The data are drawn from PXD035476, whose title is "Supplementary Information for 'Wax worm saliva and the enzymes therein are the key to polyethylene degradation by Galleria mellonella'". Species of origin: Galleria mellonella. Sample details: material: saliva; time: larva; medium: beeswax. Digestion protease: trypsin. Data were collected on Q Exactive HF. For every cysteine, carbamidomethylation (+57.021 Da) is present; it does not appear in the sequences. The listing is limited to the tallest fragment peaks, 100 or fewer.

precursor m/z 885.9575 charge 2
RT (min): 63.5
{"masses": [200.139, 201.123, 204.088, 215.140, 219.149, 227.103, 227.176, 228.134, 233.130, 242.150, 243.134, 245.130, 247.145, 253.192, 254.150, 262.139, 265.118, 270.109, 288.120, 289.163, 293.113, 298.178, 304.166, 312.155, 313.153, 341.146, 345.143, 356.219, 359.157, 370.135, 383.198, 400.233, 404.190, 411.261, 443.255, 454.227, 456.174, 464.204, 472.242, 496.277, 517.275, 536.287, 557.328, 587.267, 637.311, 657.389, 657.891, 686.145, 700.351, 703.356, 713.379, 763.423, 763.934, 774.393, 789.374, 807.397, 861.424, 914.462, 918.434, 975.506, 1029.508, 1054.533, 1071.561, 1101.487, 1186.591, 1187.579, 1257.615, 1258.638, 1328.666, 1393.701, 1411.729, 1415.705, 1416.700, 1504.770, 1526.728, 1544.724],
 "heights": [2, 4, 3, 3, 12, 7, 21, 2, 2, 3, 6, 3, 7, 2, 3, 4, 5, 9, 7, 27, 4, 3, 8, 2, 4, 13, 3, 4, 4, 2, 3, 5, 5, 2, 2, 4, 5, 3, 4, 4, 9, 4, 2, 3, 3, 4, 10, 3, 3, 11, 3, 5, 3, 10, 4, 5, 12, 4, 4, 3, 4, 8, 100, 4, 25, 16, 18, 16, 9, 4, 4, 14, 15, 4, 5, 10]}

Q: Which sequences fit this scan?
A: LIESAADPLSAWLDNR - 99%

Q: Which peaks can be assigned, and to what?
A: 1071.561 -> y9, 289.163 -> y2, 1186.591 -> y10, 227.176 -> b2, 1257.615 -> y11, 1416.700 -> y13+i, 1415.705 -> y13, 861.424 -> y7, 703.356 -> y5, 774.393 -> y6, 1544.724 -> y14, 517.275 -> y4, 270.109 -> ESA-H2O internal, 1328.666 -> y12, 1054.533 -> y9-NH3, 288.120 -> ESA internal, 243.134 -> IE internal, 1526.728 -> y14-H2O, 404.190 -> y3, 359.157 -> ESAA internal, 536.287 -> y9²⁺, 496.277 -> b5-H2O, 356.219 -> b3, 201.123 -> LS internal, 298.178 -> PLS internal, 700.351 -> b7, 345.143 -> SAAD internal, 215.140 -> IE-CO internal, 443.255 -> b4

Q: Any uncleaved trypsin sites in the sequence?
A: No site was missed.